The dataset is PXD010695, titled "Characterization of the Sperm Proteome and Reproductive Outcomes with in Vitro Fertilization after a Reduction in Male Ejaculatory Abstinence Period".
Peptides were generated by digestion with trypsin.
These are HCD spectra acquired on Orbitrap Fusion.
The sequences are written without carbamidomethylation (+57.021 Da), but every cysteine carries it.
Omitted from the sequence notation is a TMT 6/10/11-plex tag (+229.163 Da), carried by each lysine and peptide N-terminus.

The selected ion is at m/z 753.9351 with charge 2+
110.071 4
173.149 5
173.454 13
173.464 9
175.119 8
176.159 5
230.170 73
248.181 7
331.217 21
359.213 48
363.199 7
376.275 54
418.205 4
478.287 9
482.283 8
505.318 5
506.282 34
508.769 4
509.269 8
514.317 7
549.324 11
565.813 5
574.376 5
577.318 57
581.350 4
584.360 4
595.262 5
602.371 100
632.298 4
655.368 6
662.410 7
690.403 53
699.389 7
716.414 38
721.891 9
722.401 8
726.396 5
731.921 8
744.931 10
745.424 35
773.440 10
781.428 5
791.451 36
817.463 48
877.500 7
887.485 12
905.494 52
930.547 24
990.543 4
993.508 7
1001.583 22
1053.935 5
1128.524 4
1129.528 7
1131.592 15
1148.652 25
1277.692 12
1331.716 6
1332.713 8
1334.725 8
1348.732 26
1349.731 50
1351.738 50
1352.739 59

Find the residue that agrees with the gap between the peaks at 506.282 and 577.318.
Measured gap 71.036 versus residue mass 71.037: a match to alanine (A).

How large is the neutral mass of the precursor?
Mass (neutral) 1505.856 Da, computed as (m/z − 1.00728) × 2.

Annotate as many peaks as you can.
y1: 376.275
y2: 505.318
y3: 602.371
y4: 716.414
y5: 817.463
y6: 930.547
y7: 1001.583
y8: 1148.652
b1: 359.213
b2: 506.282
b3: 577.318
b4: 690.403
b5: 791.451
b6: 905.494
b8: 1131.592
y3-H2O: 584.360
y4-NH3: 699.389
b5-H2O: 773.440
b6-H2O: 887.485
a1: 331.217
a2: 478.287
a3: 549.324
a4: 662.410
a6: 877.500
p-H2O²⁺: 744.931
p-NH3²⁺: 745.424
whole tag: 230.170

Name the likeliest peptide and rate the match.
EFALTNPEK (99%)